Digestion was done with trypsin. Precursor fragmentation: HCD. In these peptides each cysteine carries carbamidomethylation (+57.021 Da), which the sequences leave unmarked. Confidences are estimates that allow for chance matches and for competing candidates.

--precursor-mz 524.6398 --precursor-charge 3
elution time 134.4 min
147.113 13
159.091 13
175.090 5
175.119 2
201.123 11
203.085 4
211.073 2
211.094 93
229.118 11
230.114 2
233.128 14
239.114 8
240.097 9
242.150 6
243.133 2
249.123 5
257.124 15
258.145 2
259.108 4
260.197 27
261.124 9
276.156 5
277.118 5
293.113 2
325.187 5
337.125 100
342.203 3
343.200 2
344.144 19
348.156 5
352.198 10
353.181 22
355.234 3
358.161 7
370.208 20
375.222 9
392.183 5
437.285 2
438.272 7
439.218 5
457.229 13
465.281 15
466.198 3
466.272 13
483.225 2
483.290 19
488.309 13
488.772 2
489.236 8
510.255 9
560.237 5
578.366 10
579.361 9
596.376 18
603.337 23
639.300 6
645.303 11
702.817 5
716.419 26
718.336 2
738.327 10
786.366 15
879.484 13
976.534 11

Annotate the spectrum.
y1 147.113; y2 260.197; y3 375.222; y4 488.309; y5 603.337; y6 716.419; y7 879.484; y8 976.534; y8^2+ 488.772; b2 257.124; b3 370.208; b4 483.290; b5 596.376; b2-H2O 239.114; b2-NH3 240.097; b3-H2O 352.198; b3-NH3 353.181; b4-H2O 465.281; b5-H2O 578.366; int(LD-CO) 201.123; int(LD) 229.118; int(PY-CO) 233.128; int(QL) 242.150; int(PY) 261.124; int(LDI) 342.203; int(DID) 344.144; int(QLI) 355.234; int(YLD) 392.183; int(LDID) 457.229; int(PYLD) 489.236

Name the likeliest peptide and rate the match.
QQLILPYLDIDIK
P(correct): 99%
Likely also present: AMIEDLIFEAYEK [z=3] - b2 203.085; y2 276.156; y3 439.218; y4 510.255; b5 560.237; y5 639.300; y6 786.366